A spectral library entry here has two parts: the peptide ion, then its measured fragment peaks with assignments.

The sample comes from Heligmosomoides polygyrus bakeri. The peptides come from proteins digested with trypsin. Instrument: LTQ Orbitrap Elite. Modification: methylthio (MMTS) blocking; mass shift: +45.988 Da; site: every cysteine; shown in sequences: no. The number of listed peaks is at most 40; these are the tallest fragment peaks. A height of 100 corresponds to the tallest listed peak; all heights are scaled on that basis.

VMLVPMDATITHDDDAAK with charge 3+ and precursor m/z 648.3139
120.080 3
147.108 6
153.102 3
155.117 16
176.092 3
185.159 9
186.077 4
201.108 9 internal-PM-CO
203.121 40 a2
213.152 4
218.151 4 y2
229.102 5 internal-PM
231.116 52 b2
245.132 7 internal-ML
263.146 3
289.186 4 y3
344.186 44
404.215 3 y4
415.205 9
443.260 3
498.204 4
500.891 12
516.214 4 internal-PMDAT
579.277 3 y11++
634.271 3 y6
636.791 7 y12++
702.311 7 y13++
741.832 7 y14-H2O++
750.836 100 y14++
771.328 5 y7
794.403 4
800.372 12 y15++
856.914 3 y16++
872.377 11 y8
985.461 5 y9
1086.508 5 y10
1094.658 10
1157.544 3 y11
1272.573 6 y12
1500.665 4 y14
Confidence: 99%

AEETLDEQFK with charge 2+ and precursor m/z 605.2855
102.054 15 E immonium
130.077 3
147.112 9 y1
155.081 14
173.091 92 a2
185.096 5
187.144 3 internal-TL-CO
201.086 100 b2
213.087 8 internal-ET-H2O
215.139 3 internal-TL
231.096 8 internal-ET
241.087 4
245.099 6
259.093 7 internal-EE
294.181 16 y2
308.159 3
326.170 3
330.134 18
342.129 6
373.137 7 internal-DEQ
390.200 5 y6++
409.208 3
413.168 7 b4-H2O
422.239 12 y3
431.177 8 b4
441.195 4
459.209 3 internal-ETLD
487.235 3
533.272 5 y4-H2O
551.283 20 y4
570.242 4
596.280 5 p-H2O++
666.309 59 y5
716.314 3
779.394 42 y6
880.441 62 y7
991.472 21 y8-H2O
1009.483 67 y8
1120.514 5 y9-H2O
1138.523 3 y9
Confidence: 99%